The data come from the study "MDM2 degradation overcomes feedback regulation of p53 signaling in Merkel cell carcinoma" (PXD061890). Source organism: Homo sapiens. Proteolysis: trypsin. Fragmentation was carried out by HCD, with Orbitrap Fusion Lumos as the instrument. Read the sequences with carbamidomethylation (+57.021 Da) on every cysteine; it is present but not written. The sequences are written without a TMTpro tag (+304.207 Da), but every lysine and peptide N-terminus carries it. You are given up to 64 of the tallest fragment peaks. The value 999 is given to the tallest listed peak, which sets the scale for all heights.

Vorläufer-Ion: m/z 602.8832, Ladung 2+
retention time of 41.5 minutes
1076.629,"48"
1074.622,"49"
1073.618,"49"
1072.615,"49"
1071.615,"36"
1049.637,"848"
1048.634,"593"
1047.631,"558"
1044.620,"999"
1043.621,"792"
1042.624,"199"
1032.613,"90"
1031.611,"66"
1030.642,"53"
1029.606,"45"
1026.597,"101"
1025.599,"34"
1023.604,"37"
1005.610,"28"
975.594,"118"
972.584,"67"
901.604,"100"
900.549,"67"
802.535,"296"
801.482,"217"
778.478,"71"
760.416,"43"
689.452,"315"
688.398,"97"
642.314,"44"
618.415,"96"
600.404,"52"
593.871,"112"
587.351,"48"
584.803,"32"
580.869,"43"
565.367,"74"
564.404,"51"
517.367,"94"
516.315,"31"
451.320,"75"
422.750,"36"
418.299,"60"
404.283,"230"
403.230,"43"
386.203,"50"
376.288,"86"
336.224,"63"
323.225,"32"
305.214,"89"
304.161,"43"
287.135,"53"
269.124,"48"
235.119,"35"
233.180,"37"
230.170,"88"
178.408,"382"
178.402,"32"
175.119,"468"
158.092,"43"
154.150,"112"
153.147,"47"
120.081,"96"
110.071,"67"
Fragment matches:
175.12 → y(1) +R
304.16 → y(2) +E
403.23 → y(3) +V
516.32 → y(4) +L
587.35 → y(5) +A
688.40 → y(6) +T
801.48 → y(7) +I
404.28 → b(1) +V
517.37 → b(2) +I
618.42 → b(3) +T
689.45 → b(4) +A
802.54 → b(5) +L
901.60 → b(6) +V
1030.64 → b(7) +E
158.09 → y(1)-NH3
287.14 → y(2)-NH3
386.20 → y(3)-NH3
600.40 → b(3)-H2O
376.29 → a(1)
305.21 → cleaved tag
Candidate sequences:
- VITALVER (prob. 0.99)
Mods: only the fixed ones | Calculated mass: 1203.7512 Da | Error: +0.6 ppm | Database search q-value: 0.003 | From protein: Kinesin-like protein KIF11 (KIF11, P52732) | Protein positions: 298-305 | Protein's organism: Homo sapiens | Residues the ladder does not order: none